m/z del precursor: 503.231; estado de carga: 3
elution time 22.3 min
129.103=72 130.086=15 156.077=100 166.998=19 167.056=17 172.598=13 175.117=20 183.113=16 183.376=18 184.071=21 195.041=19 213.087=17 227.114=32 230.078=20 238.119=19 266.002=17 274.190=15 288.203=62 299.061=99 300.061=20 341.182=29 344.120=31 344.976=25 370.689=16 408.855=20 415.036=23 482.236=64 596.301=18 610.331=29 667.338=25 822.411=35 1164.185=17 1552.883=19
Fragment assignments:
y1: 156.077
y5: 482.236
y8: 822.411
y2: 227.114
b3: 344.120
int. PDK: 341.182
y6: 610.331
b2: 230.078
int. PDKPSA: 596.301
Proposed peptide: NDNNDIPDKPSAAH (confidence 99%)
Modified residues: none
Calculated mass: 1506.6699 Da
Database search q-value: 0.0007
Protein: Uncharacterized protein (CNMCM8927_002374, A0AAN5YT83)
Protein positions: 55-68
Peptide ends: one end was not made by the enzyme

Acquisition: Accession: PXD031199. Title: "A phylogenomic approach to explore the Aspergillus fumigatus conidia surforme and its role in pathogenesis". Recorded for this sample: material: conidial surface peptides (trypsin shaving); medium: potato dextrose agar. The protease used was trypsin. Data acquired on Q Exactive HF.